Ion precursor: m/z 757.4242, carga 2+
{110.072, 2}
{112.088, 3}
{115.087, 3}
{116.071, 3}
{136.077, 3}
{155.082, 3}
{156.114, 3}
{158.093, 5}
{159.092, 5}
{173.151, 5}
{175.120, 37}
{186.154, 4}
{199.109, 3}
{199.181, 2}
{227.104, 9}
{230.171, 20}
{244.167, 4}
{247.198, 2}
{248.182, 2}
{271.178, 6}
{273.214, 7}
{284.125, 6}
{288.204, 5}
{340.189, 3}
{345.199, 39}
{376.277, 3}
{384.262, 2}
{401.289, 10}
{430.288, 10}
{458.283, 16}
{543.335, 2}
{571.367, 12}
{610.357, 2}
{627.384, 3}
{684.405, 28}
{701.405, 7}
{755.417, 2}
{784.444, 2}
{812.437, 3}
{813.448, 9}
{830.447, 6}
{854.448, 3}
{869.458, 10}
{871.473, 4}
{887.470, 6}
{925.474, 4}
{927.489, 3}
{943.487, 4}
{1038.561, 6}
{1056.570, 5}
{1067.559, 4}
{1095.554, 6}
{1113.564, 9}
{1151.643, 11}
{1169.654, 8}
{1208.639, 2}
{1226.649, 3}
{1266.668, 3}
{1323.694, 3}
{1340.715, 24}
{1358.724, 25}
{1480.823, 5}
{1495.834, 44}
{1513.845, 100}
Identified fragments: none
Peptide call: no peptide assigned
Measured neutral mass: 1512.834 Da

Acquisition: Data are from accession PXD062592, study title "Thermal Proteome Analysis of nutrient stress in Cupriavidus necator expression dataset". The origin of the sample is Cupriavidus necator H16. Proteolytic enzyme: trypsin. Run on Q Exactive. Fragment peaks have been charge-reduced to 1+ wherever their charge could be determined.